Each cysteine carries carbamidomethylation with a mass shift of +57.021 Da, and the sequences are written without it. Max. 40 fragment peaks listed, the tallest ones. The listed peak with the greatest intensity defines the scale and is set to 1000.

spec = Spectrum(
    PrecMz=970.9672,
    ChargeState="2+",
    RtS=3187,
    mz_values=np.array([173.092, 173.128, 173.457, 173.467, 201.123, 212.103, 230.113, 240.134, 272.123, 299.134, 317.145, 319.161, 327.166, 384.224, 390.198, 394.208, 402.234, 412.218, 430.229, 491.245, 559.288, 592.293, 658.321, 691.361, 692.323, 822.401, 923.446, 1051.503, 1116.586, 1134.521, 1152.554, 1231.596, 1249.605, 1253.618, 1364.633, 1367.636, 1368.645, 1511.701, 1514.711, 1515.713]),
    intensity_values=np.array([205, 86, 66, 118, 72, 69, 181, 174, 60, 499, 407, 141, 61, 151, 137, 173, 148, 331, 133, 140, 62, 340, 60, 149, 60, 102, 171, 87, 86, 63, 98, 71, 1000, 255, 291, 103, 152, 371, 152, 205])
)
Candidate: TAGSIFDPTQTMVTTAGDK
Reliability: 99%
Modifications: none
Elemental formula: C82H133N21O31S
Monoisotopic mass: 1939.9197 Da
Share of listed intensity explained: 76%
Bonds covered: 15 of 18
Peptide ends: one end was not made by the enzyme
Order not fixed by the main ion series: T1-A2, G17-K19
Marked peaks:
ion	m/z
y12	1249.605
b4-H2O	299.134
b4	317.145
y14	1511.701
y6	592.293
b5-H2O	412.218
y13	1364.633
b2	173.092
b3	230.113
y9	923.446
y7	691.361
a5	402.234
y3	319.161
y5	491.245
y4	390.198
b5	430.229
y8	822.401
y11	1152.554
y10	1051.503
int(SI-CO)	173.128
int(SI)	201.123
y12-H2O	1231.596
b3-H2O	212.103
b6-H2O	559.288
int(PTQ)	327.166
int(PTQTMV)	658.321
b7	692.323

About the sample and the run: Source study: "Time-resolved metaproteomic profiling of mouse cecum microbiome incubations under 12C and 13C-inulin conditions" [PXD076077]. Cleavage enzyme: trypsin. These are HCD spectra acquired on Orbitrap Fusion.